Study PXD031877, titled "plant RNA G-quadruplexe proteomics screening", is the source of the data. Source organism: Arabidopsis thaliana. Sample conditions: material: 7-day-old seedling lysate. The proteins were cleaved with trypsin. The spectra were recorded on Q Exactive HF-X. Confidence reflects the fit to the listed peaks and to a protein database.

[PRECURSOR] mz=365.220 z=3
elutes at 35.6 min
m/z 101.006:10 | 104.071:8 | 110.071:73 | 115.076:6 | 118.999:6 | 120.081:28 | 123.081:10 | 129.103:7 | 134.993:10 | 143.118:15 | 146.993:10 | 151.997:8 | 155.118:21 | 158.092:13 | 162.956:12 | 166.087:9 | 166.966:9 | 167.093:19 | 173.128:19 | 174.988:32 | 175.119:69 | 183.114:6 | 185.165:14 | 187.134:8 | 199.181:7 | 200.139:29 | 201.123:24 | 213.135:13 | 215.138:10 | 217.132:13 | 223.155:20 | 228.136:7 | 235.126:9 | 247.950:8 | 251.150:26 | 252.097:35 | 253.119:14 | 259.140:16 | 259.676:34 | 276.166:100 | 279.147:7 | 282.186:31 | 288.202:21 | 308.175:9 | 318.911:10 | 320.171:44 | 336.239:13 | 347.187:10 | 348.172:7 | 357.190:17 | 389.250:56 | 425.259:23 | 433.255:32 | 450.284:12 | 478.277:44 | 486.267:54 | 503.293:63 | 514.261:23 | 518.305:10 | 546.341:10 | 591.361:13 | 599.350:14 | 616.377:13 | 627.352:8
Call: (cam)-GIHIINLTR [0.65]; or GIH(cam)IINLTR [0.10]
These differ only in where the modification sits.
Peak assignments, taking the likeliest candidate: 110.071 [immonium H], 158.092 [y1-NH3], 175.119 [y1], 200.139 [a2], 215.138 [int LT], 223.155 [int IH-CO], 228.136 [b2], 251.150 [int IH], 259.140 [y2-NH3], 276.166 [y2], 389.250 [y3], 450.284 [a4], 478.277 [b4], 486.267 [y4-NH3], 503.293 [y4], 591.361 [b5], 599.350 [y5-NH3], 616.377 [y5]